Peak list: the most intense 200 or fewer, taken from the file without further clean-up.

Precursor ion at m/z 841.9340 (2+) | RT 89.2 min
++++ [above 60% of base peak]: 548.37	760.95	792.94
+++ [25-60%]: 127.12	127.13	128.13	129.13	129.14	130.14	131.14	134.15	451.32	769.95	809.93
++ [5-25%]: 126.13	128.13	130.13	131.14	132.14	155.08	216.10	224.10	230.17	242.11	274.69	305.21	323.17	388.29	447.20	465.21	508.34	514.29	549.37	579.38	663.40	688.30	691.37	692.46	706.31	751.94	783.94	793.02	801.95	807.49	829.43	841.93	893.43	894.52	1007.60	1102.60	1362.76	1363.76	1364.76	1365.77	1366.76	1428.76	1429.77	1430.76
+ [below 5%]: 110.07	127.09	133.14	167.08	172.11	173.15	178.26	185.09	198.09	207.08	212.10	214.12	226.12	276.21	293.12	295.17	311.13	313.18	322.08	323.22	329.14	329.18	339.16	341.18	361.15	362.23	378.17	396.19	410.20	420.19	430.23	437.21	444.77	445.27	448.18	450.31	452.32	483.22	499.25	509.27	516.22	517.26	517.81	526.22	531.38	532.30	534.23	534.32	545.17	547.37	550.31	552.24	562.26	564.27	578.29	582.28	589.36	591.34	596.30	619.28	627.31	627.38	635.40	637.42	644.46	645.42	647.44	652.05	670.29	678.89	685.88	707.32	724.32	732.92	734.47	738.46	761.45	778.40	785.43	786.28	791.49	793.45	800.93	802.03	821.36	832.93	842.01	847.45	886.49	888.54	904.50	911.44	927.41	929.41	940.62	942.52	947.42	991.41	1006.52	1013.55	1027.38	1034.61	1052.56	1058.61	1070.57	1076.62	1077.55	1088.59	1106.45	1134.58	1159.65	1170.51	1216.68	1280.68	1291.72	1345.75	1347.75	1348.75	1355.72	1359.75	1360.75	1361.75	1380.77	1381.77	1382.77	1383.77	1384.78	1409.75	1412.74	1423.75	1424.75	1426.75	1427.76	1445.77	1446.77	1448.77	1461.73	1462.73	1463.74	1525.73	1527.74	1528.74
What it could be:
#1 [TMTpro]-GM[Oxidation]S[Phospho]ISDLAGK[TMTpro] (near certain, 99%)
Modified residues: a TMTpro tag on the N-terminus, oxidation on M2, phosphorylation on S3 and a TMTpro tag on K10
Formula: C56[13C]14H122N13[15N]4O25PS
Matched intensity: 45%
Precursor neutral mass: 1681.853 Da
Interpreted peaks: 126.13 reporter, 127.12 reporter, 127.13 reporter, 128.13 reporter, 128.13 reporter, 129.13 reporter, 129.14 reporter, 130.13 reporter, 130.14 reporter, 131.14 reporter, 131.14 reporter, 132.14 reporter, 133.14 reporter, 134.15 reporter, 305.21 whole tag, 362.23 b(1)+, 445.27 b(2)-CH4SO+, 451.32 y(1)+, 452.32 y(1)+ isotope, 508.34 y(2)+, 509.27 b(2)+, 578.29 b(3)-H3PO4+, 579.38 y(3)+, 691.37 b(4)-H3PO4+, 692.46 y(4)+, 778.40 b(5)-H3PO4+, 792.94 precursor-H3PO4++, 793.45 precursor-H3PO4++ isotope, 807.49 y(5)+, 809.93 precursor-CH4SO++, 832.93 precursor-H2O++, 841.93 precursor++, 893.43 b(6)-H3PO4+, 894.52 y(6)+, 927.41 b(6)-CH4SO+, 991.41 b(6)+, 1006.52 b(7)-H3PO4+, 1007.60 y(7)+, 1076.62 y(8)-H3PO4+, 1077.55 b(8)-H3PO4+, 1134.58 b(9)-H3PO4+

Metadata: Phosphoproteomics runs (pSer/pThr/pTyr) of TMT-labelled multiplexed samples, acquired in several TMT batches, each fractionated before LC-MS. Conditions of this sample: fraction: 7. Digested with trypsin. Fragmentation | HCD.